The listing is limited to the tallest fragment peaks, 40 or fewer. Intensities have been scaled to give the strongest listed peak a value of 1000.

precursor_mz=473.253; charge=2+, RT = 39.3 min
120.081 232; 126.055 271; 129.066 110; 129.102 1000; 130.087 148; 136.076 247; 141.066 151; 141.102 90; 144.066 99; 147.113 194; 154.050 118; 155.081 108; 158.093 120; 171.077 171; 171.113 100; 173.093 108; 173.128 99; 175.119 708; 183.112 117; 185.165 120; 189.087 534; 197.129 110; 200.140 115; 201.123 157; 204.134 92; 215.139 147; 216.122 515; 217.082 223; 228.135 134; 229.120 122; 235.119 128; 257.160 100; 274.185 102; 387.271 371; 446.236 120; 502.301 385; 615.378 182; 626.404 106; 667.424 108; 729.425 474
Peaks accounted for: y1-NH3 158.093; y1 175.119; a2 189.087; b2 217.082; y2-NH3 257.160; y2 274.185; y3 387.271; y4 502.301; y5 615.378; y6 729.425
Top candidate: SENLDIVR
Match confidence: 0.99
PTMs: none | Elemental formula: C39H68N12O15 | Theoretical neutral mass: 944.4927 Da | Share of listed intensity explained: 37% | Neutral mass: 944.491 Da | Specificity: one end was not made by the enzyme

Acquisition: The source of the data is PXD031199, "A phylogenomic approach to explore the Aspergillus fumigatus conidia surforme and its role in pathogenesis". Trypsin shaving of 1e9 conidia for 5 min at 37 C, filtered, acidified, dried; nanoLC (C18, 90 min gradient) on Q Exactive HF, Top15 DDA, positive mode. The sample: material: conidial surface peptides (trypsin shaving); medium: potato dextrose agar. The peptides come from proteins digested with trypsin. The mass spectrometer used for acquisition was Q Exactive HF.